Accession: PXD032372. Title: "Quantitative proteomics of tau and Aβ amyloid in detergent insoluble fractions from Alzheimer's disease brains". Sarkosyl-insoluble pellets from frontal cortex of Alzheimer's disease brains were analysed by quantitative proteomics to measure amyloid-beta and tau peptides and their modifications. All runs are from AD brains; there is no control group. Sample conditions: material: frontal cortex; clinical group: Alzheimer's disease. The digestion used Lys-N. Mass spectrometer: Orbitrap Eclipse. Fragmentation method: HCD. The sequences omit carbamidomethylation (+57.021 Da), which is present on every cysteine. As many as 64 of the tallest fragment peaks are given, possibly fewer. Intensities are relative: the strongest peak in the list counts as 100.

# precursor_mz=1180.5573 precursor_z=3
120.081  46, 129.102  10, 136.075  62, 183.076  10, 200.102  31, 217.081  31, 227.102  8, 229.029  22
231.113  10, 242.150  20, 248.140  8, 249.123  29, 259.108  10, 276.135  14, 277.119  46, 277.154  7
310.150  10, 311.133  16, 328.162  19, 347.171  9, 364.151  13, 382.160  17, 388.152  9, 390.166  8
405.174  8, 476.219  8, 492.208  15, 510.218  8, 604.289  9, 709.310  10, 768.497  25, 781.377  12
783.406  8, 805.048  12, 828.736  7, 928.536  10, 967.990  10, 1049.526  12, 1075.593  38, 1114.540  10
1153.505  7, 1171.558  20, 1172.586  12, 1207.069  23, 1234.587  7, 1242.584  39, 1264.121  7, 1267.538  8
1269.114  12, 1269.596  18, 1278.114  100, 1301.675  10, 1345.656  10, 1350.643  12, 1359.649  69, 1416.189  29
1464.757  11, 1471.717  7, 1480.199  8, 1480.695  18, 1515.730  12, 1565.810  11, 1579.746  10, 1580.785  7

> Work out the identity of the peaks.
120.081 Imm-F | 129.102 b2^2 | 136.075 Imm-Y | 200.102 QA internal | 217.081 y2-H2O | 227.102 PE internal | 242.150 IQ internal | 248.140 QF-CO internal | 249.123 FE-CO internal | 259.108 FE-H2O internal | 276.135 QF internal | 277.119 FE internal | 277.154 YI internal | 328.162 QAQ internal | 347.171 AQF internal | 364.151 y3-H2O | 382.160 y3 | 390.166 PEY internal | 405.174 QFE internal | 492.208 y4-H2O | 510.218 y4 | 709.310 y6 | 768.497 b7 | 783.406 b13^2 | 928.536 b8 | 967.990 b17^2 | 1049.526 b18^2 | 1075.593 b9 | 1171.558 b20^2 | 1207.069 b21^2 | 1242.584 b22^2 | 1269.114 b23-H2O^2 | 1269.596 b23-NH3^2 | 1278.114 b23^2 | 1301.675 b11 | 1350.643 b24-H2O^2 | 1359.649 b24^2 | 1416.189 b25^2 | 1464.757 b12 | 1471.717 b26-NH3^2 | 1480.199 b26^2 | 1480.695 b26^2 13C | 1515.730 b27^2 | 1565.810 b13 | 1579.746 b28^2

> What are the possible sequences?
1) KKSPLTICFPEYTGPNTYEDAAAYIQAQFES 0.99

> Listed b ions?
b2, b7, b8, b9, b11, b12, b13, b17, b18, b20, b21, b22, b23, b24, b25, b26, b27 and b28.

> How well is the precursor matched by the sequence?
m/z calculated: 1180.5607. Resulting error: -2.9 ppm.